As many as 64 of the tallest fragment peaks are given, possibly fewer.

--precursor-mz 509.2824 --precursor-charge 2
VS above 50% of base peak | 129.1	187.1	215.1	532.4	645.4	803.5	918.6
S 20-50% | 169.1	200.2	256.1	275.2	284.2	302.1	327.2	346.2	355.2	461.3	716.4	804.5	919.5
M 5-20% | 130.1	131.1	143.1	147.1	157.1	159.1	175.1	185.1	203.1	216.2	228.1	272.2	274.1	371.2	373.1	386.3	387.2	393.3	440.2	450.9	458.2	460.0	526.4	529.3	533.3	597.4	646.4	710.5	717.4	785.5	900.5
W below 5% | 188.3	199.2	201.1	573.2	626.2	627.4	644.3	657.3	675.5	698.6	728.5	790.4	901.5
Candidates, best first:
  VDSAIADAKK	99%
Elemental formula: C43H76N12O16 | Intensity explained: 73% | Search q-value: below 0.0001 | Protein's organism: Mycolicibacterium smegmatis | Precursor neutral mass: 1016.550 Da | Order taken from the database: none
Assignments: y1 at 147.1, y2 at 275.2, y3 at 346.2, y4 at 461.3, y5 at 532.4, y6 at 645.4, y7 at 716.4, y8 at 803.5, y9 at 918.6, y9^2 at 460.0, b2 at 215.1, b3 at 302.1, b4 at 373.1, y1-H2O at 129.1, y6-H2O at 627.4, y8-H2O at 785.5, y9-H2O at 900.5, y9-H2O^2 at 450.9, b3-H2O at 284.2, b4-H2O at 355.2, a2 at 187.1, a3 at 274.1, a6 at 529.3, a7 at 644.3, y5 M+1 at 533.3, y6 M+1 at 646.4, y7 M+1 at 717.4, y8 M+1 at 804.5, y9 M+1 at 919.5

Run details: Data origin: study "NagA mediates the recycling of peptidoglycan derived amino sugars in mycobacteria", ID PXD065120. This one is from Mycolicibacterium smegmatis. Experimental condition: material: whole cells; medium: Middlebrook 7H9; time: mid-exponential phase (OD600 0.8); genotype: wild type. Digested with trypsin. Spectra from Orbitrap Fusion. Fragments were measured at unit resolution, so match them within 0.5 m/z.